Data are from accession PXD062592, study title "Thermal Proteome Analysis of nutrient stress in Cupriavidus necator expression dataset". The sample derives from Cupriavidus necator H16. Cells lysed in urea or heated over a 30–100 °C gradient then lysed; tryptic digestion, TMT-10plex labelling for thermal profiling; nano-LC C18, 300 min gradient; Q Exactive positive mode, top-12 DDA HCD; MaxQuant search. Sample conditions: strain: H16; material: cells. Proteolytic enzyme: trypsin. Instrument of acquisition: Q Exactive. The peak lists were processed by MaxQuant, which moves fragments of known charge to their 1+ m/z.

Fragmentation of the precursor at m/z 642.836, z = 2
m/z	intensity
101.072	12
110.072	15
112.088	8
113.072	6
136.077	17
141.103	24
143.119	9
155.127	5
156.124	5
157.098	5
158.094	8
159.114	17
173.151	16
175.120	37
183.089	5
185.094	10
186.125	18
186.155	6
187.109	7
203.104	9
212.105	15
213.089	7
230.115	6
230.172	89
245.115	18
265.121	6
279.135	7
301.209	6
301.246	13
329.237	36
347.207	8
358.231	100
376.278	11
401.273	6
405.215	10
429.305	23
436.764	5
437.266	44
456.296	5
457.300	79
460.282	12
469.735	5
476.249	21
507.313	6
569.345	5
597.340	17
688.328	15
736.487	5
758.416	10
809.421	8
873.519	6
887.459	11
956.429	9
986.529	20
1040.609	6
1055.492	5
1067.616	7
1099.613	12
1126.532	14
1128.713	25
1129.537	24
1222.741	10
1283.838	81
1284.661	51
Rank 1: (+229.16)-VMHPDEATR
Estimated confidence: high
Close rivals: none in contention
Elemental formula: C51[13C]4H90N15[15N]O17S | Intensity explained: 33% | Protein: Polyketide cyclase (H16_B0857, Q0K2X5) | Position in protein: 126-134 | Organism: Cupriavidus necator | Neutral mass: 1283.657 Da | Residues the ladder does not order: P4-D5, A7-T8
Labelled peaks:
110.072  Imm-H
112.088  Imm-R-NH3
158.094  y1-NH3+
175.120  y1+
230.115  y4-NH3++
230.172  intact tag
301.246  a1+
329.237  b1+
347.207  y3+
405.215  b5++
460.282  b2+
469.735  b6++
476.249  y4+
569.345  a3+
597.340  b3+
688.328  y6+
809.421  b5+
956.429  y8+
1284.661  precursor+